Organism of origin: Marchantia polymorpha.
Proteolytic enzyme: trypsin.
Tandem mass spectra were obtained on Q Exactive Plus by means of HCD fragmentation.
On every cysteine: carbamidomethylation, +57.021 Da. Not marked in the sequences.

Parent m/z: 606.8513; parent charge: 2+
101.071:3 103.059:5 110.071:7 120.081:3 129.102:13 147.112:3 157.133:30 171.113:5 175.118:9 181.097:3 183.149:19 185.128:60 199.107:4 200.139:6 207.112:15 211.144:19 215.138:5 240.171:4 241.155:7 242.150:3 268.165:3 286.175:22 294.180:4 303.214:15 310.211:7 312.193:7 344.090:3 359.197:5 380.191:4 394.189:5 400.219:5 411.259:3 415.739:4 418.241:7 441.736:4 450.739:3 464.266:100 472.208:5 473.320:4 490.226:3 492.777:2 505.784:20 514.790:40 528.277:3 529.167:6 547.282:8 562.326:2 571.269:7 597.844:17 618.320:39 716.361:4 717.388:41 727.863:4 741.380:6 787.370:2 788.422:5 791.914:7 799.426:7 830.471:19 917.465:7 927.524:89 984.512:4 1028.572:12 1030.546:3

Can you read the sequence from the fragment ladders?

The 2+ precursor ion, m/z 606.8513, has neutral mass 1211.688 Da.

The y series is read from the C-terminus and starts from water plus a proton (19.018):
y1 147.112: +128.094 = K
y2 303.214: +156.102 = R
y3 418.241: +115.027 = D
y4 547.282: +129.041 = E
y5 618.320: +71.038 = A
y6 717.388: +99.068 = V
y7 830.471: +113.083 = L/I
y8 927.524: +97.053 = P
y9 1028.572: +101.048 = T
Subtract the last y ion from the whole peptide (MH+): 184.12 = a gap that may be A + L/I (this step gives no order)

Reading the b ions from the N-terminus, with a proton (1.007) as the start:
b2 185.128: +184.121 = a gap that may be A + L/I (this step gives no order)
b3 286.175: +101.047 = T

Partial sequence: <gap 184.121>TPLVAEDRK. L = Leu or Ile.

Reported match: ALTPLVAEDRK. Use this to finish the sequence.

- AL: calculated 184.121, observed 184.121
Peptide mass: 1211.687 Da (calculated).

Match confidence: 99%
Labelled peaks:
m/z 129.102: y1-H2O
m/z 147.112: y1
m/z 157.133: a2
m/z 171.113: internal VA
m/z 181.097: internal TP-H2O
m/z 183.149: internal PL-CO
m/z 185.128: b2
m/z 199.107: internal TP
m/z 211.144: internal PL
m/z 215.138: internal LT
m/z 268.165: b3-H2O
m/z 286.175: b3
m/z 294.180: internal LTP-H2O
m/z 303.214: y2
m/z 310.211: internal PLV
m/z 312.193: internal LTP
m/z 359.197: y6^2
m/z 411.259: internal TPLV
m/z 415.739: y7^2
m/z 418.241: y3
m/z 464.266: y8^2
m/z 505.784: y9-H2O^2
m/z 514.790: y9^2
m/z 547.282: y4
m/z 562.326: y10-H2O^2
m/z 597.844: precursor-H2O^2
m/z 618.320: y5
m/z 717.388: y6
m/z 830.471: y7
m/z 927.524: y8
m/z 1028.572: y9